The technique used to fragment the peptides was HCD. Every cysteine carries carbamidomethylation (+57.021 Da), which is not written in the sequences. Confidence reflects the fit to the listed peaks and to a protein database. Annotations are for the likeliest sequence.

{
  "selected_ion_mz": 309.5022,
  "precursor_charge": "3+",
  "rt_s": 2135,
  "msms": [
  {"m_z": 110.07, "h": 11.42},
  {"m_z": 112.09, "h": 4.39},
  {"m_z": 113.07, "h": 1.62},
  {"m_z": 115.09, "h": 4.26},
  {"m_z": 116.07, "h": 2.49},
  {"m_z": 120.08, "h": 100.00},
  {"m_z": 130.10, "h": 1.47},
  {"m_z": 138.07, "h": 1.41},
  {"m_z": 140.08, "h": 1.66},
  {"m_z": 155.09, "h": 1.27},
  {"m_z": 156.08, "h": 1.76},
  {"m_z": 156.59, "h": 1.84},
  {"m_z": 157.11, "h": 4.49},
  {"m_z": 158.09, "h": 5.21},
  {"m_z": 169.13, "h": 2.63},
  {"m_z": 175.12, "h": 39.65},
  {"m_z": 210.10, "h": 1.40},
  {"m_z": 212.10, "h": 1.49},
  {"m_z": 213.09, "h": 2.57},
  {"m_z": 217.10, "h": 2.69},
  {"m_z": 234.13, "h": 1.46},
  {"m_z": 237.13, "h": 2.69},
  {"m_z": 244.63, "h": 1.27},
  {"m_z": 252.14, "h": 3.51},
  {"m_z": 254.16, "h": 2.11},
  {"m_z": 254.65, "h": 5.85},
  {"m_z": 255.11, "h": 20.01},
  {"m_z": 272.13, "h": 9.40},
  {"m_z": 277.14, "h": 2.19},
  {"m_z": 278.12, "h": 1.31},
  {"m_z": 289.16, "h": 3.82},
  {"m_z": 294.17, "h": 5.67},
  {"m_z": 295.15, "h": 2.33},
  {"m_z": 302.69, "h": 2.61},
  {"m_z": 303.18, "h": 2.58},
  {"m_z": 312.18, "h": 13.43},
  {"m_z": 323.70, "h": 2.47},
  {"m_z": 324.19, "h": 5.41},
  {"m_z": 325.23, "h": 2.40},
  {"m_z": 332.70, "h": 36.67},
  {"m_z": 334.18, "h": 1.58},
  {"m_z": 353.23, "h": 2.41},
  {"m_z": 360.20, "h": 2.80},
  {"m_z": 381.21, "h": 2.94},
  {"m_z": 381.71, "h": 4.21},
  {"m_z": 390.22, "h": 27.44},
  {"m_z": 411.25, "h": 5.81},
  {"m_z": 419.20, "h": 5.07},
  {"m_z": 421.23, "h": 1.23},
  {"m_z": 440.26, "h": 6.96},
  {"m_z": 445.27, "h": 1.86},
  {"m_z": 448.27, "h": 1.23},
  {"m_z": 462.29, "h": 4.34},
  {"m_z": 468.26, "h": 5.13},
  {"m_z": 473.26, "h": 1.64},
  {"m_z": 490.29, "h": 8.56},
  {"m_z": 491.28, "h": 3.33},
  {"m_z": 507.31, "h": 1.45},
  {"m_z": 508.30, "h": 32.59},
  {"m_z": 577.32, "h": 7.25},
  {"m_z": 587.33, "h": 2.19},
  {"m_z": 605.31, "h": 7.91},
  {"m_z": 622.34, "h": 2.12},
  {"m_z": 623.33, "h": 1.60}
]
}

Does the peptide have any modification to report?
No, none to report.

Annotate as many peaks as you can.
{"175.12": "y(1)", "312.18": "y(2)", "156.59": "y(2) 2+", "411.25": "y(3)", "508.30": "y(4)", "254.65": "y(4) 2+", "332.70": "y(5) 2+", "390.22": "y(6) 2+", "419.20": "b(3)", "210.10": "b(3) 2+", "157.11": "y(1)-H2O", "158.09": "y(1)-NH3", "294.17": "y(2)-H2O", "295.15": "y(2)-NH3", "490.29": "y(4)-H2O", "324.19": "y(5)-NH3 2+", "381.21": "y(6)-H2O 2+", "381.71": "y(6)-NH3 2+", "237.13": "internal VH", "254.16": "internal RP", "272.13": "internal DR", "334.18": "internal PVH", "353.23": "internal RPV", "468.26": "internal DRPV", "110.07": "H immonium", "112.09": "R-NH3 immonium", "120.08": "F immonium"}

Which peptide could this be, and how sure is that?
- FDRPVHR 99%